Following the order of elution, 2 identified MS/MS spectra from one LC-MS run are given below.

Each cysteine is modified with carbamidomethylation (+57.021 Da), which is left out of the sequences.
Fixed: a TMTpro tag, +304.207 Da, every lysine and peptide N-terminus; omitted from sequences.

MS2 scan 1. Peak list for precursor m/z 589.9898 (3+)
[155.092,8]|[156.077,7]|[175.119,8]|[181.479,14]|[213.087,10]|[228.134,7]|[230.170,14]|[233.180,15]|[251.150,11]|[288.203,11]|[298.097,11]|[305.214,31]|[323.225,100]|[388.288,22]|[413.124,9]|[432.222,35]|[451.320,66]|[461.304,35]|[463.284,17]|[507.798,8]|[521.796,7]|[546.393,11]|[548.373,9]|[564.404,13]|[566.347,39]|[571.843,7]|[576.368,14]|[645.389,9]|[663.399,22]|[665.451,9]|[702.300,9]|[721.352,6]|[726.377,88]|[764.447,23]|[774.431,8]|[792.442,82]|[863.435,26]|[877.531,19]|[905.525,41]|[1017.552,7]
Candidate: ASLSELHCDK
Match confidence: near certain
Formula: C63[13C]14H128N16[15N]4O24S
Bond coverage: 8 of 9
Residues the ladder does not order: A1-S2
What each peak is:
[155.092,8] (?)|[156.077,7] (?)|[175.119,8] (?)|[181.479,14] (?)|[213.087,10] (?)|[228.134,7] (?)|[230.170,14] (?)|[233.180,15] (?)|[251.150,11] (int. LH)|[288.203,11] (?)|[298.097,11] (int. HC)|[305.214,31] (cleaved tag)|[323.225,100] (?)|[388.288,22] (?)|[413.124,9] (int. HCD)|[432.222,35] (y4 2+)|[451.320,66] (y1)|[461.304,35] (?)|[463.284,17] (b2)|[507.798,8] (?)|[521.796,7] (b7 2+)|[546.393,11] (?)|[548.373,9] (a3)|[564.404,13] (?)|[566.347,39] (y2)|[571.843,7] (?)|[576.368,14] (b3)|[645.389,9] (b4-H2O)|[663.399,22] (b4)|[665.451,9] (?)|[702.300,9] (?)|[721.352,6] (?)|[726.377,88] (y3)|[764.447,23] (a5)|[774.431,8] (b5-H2O)|[792.442,82] (b5)|[863.435,26] (y4)|[877.531,19] (a6)|[905.525,41] (b6)|[1017.552,7] (?)

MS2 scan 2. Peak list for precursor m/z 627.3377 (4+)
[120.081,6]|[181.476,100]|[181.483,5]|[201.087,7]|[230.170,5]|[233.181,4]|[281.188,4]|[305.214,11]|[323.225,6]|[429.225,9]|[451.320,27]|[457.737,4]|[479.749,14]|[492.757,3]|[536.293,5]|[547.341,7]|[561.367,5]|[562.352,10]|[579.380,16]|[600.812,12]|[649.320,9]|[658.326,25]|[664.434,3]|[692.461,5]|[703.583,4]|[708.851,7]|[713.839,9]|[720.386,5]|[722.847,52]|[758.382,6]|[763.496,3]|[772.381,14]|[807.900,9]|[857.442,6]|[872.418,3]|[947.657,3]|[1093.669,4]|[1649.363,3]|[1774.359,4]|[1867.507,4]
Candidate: ESQAHTLEDEVAEALQK
Match confidence: near certain
Formula: C95[13C]14H178N24[15N]4O38
Bond coverage: 13 of 16
Species: Mus musculus
Residues the ladder does not order: E1-A4
What each peak is:
[120.081,6] (?)|[181.476,100] (?)|[181.483,5] (?)|[201.087,7] (int. AE)|[230.170,5] (?)|[233.181,4] (?)|[281.188,4] (?)|[305.214,11] (cleaved tag)|[323.225,6] (?)|[429.225,9] (b5 2+)|[451.320,27] (y1)|[457.737,4] (?)|[479.749,14] (b6 2+)|[492.757,3] (?)|[536.293,5] (b7 2+)|[547.341,7] (?)|[561.367,5] (y2-H2O)|[562.352,10] (y2-NH3)|[579.380,16] (y2)|[600.812,12] (b8 2+)|[649.320,9] (b9-H2O 2+)|[658.326,25] (b9 2+)|[664.434,3] (?)|[692.461,5] (y3)|[703.583,4] (?)|[708.851,7] (?)|[713.839,9] (b10-H2O 2+)|[720.386,5] (b4)|[722.847,52] (b10 2+)|[758.382,6] (?)|[763.496,3] (y4)|[772.381,14] (b11 2+)|[807.900,9] (b12 2+)|[857.442,6] (b5)|[872.418,3] (b13 2+)|[947.657,3] (?)|[1093.669,4] (?)|[1649.363,3] (?)|[1774.359,4] (?)|[1867.507,4] (?)

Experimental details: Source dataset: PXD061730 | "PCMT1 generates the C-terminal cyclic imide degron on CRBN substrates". The study covers Homo sapiens and Mus musculus. Enzyme: trypsin. How were the spectra acquired? On Orbitrap Eclipse, using HCD.